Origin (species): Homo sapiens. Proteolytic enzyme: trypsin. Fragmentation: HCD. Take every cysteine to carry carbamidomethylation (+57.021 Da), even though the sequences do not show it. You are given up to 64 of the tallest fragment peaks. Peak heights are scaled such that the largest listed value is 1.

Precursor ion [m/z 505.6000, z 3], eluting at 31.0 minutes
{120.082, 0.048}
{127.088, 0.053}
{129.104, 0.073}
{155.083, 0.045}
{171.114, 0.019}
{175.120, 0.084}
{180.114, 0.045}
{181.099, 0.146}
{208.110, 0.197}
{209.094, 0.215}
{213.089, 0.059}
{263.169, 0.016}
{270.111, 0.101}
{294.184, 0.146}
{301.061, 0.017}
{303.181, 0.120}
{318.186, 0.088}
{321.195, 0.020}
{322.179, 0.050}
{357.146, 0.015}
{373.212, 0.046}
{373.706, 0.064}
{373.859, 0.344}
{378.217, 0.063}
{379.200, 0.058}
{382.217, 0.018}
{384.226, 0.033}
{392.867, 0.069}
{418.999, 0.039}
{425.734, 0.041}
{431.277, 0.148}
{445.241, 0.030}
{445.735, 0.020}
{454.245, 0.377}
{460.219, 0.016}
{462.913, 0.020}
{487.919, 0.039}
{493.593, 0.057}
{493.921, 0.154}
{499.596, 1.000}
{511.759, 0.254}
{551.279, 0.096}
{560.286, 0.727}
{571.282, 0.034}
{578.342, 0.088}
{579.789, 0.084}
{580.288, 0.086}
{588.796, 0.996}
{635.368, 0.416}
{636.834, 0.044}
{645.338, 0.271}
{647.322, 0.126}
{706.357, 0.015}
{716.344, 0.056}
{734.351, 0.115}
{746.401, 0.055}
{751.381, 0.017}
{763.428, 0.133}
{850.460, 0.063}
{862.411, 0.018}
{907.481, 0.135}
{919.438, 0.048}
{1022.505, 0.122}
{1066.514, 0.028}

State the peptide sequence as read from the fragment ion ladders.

Taking the precursor at m/z 505.6000 with its charge of 3+, we get a neutral mass of 1513.778 Da.

The y ions, taken from the C-terminus, build up from water plus a proton (19.018):
y1 175.120: +156.102 = R
y2 303.181: +128.061 = Q
y3 431.277: +128.096 = K
y4 578.342: +147.065 = F
y5 635.368: +57.026 = G
y6 763.428: +128.060 = Q
y7 850.460: +87.032 = S
y8 907.481: +57.021 = G
y9 1022.505: +115.024 = D
From the last y ion up to MH+: 492.28 = residues not identified by this step

Result: [492.28 Da]DGSQGFKQR, incomplete where a mass is shown.

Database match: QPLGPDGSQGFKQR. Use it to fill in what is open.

492.28 = QPLGP (calculated 492.270)
Whole peptide: calculated 1513.764 Da, measured 1513.778.

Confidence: 0.99
Interpreted peaks:
| m/z | ion |
|---|---|
| 499.596 | precursor-H2O^3+ |
| 588.796 | y11^2+ |
| 560.286 | y10^2+ |
| 635.368 | y5 |
| 454.245 | y8^2+ |
| 645.338 | y12^2+ |
| 511.759 | y9^2+ |
| 209.094 | b2-NH3 |
| 208.110 | b2-H2O |
| 431.277 | y3 |
| 907.481 | y8 |
| 763.428 | y6 |
| 647.322 | b7-H2O |
| 1022.505 | y9 |
| 303.181 | y2 |
| 734.351 | b8-H2O |
| 270.111 | internal GPD |
| 551.279 | y10-H2O^2+ |
| 578.342 | y4 |
| 318.186 | y5^2+ |
| 580.288 | y11-NH3^2+ |
| 175.120 | y1 |
| 579.789 | y11-H2O^2+ |
| 392.867 | y11^3+ |
| 373.706 | y6-NH3^2+ |
| 378.217 | b4-H2O |
| 850.460 | y7 |
| 213.089 | internal PD |
| 379.200 | b4-NH3 |
| 746.401 | y6-NH3 |
| 127.088 | internal GP-CO |
| 322.179 | b3-NH3 |
| 919.438 | b10-H2O |
| 120.082 | imm F |
| 155.083 | internal GP |
| 425.734 | y7^2+ |
| 445.241 | y8-H2O^2+ |
| 1066.514 | b11-H2O |
| 462.913 | y13^3+ |
| 445.735 | y8-NH3^2+ |
| 321.195 | b3-H2O |
| 171.114 | internal LG |
| 382.217 | y6^2+ |
| 862.411 | b9-H2O |
| 357.146 | internal PDGS |